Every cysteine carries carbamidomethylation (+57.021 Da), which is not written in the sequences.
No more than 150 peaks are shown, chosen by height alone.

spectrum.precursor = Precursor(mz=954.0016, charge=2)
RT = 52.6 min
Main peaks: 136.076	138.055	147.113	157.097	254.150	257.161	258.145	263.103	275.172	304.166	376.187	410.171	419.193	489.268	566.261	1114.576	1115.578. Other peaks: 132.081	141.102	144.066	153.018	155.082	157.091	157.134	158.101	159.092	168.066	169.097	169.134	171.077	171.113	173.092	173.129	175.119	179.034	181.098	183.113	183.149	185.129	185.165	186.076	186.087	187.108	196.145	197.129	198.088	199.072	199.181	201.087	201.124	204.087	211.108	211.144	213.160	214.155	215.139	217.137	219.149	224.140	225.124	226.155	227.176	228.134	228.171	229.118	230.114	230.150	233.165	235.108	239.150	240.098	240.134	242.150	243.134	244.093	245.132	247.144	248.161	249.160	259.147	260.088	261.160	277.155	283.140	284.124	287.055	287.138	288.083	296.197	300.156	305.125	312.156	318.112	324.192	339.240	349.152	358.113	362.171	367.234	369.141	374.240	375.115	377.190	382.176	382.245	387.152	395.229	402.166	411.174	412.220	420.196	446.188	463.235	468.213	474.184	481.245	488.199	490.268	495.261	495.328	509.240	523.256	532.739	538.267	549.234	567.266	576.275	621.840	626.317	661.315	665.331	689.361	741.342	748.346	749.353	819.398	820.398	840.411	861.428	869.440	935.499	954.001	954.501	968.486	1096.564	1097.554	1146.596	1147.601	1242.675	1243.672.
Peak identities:
* 147.113 = y1
* 275.172 = y2
* 374.240 = y3
* 489.268 = y4
* 661.315 = y6
* 748.346 = y7
* 861.428 = y8
* 1114.576 = y11
* 1242.675 = y12
* 621.840 = y12^2
* 157.097 = b1
* 304.166 = b2
* 419.193 = b3
* 566.261 = b4
* 665.331 = b5
* 257.161 = y2-H2O
* 258.145 = y2-NH3
* 1096.564 = y11-H2O
* 1097.554 = y11-NH3
* 538.267 = a4
* 954.001 = precursor^2
* 155.082 = int. PG
* 173.129 = int. IS-CO
* 183.113 = int. IS-H2O
* 185.165 = int. VI-CO
* 201.124 = int. IS
* 213.160 = int. VI
* 219.149 = int. FV-CO
* 226.155 = int. KP
* 228.134 = int. VQ
* 228.171 = int. VK
* 235.108 = int. FD-CO
* 247.144 = int. FV
* 254.150 = int. PGV
* 260.088 = int. SGD
* 263.103 = int. FD
* 288.083 = int. GDD
* 362.171 = int. DFV
* 367.234 = int. PGVI
* 375.115 = int. SGDD
* 382.245 = int. VKPG
* 387.152 = int. GDDV
* 410.171 = int. FDF
* 490.268 = int. DFVK
* 509.240 = int. FDFV
* 158.101 = b1 13C
* 259.147 = y2-NH3 13C
* 411.174 = int. FDF 13C
* 420.196 = b3 13C
* 567.266 = b4 13C
* 749.353 = y7 13C
* 954.501 = precursor^2 13C
* 1115.578 = y11 13C
* 1243.672 = y12 13C
Top hit: (carb)-IFDFVKPGVISGDDVQK (probable)
PTMs: carbamylation on the N-terminus
Precursor mass error: +2.6 ppm
Matched intensity: 60%
From protein: Fructose-bisphosphate aldolase (fbaA, A0A191W1B9)
Position in protein: 4-20
Observed mass: 1905.989 Da
Stretches of unproven order: P7-V9, G12-D13

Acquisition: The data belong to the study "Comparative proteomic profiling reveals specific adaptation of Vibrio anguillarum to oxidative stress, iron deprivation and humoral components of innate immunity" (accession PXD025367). This one is from Vibrio anguillarum. Digestion protease: trypsin. Instrument: Q Exactive (fragmentation by HCD).